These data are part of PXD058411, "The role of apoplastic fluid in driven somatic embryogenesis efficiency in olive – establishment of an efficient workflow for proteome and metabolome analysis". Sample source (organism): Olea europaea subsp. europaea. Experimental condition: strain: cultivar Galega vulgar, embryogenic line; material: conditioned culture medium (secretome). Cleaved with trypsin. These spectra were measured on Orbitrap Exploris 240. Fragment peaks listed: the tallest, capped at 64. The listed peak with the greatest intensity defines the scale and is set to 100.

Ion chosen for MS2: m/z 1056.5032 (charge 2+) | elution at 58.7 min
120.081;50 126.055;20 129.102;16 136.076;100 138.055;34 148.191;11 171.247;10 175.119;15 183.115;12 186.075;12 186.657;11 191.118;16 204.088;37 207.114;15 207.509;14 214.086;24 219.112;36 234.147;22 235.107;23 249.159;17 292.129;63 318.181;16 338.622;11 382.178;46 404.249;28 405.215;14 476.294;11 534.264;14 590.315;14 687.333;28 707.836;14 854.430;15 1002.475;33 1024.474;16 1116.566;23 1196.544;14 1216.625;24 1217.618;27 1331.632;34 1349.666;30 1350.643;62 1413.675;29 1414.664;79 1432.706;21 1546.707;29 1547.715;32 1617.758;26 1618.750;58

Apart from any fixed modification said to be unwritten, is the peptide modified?
Negative.

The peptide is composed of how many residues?
18 residues long.

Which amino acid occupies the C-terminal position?
Arginine [R].

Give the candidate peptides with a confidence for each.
{"FAYIANTDTISLDYAMFR": "confident"}

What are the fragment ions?
136.076 [Imm-Y], 1414.664 [y12-H2O], 120.081 [Imm-F], 382.178 [b3], 219.112 [b2], 1331.632 [y11], 1002.475 [y8], 1547.715 [y13 M+1], 1546.707 [y13], 687.333 [y5], 1217.618 [y10 M+1], 1617.758 [y14], 1216.625 [y10], 235.107 [internal AY], 1432.706 [y12], 191.118 [a2], 175.119 [y1], 207.114 [internal AY-CO], 707.836 [y12-H2O++]

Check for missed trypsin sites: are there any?
Zero.

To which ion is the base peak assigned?
m/z 136.076 is Imm-Y: the immonium ion of tyrosine.

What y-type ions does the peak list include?
y1, y5, y8, y10, y11, y12, y13 and y14.

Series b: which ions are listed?
b2 and b3.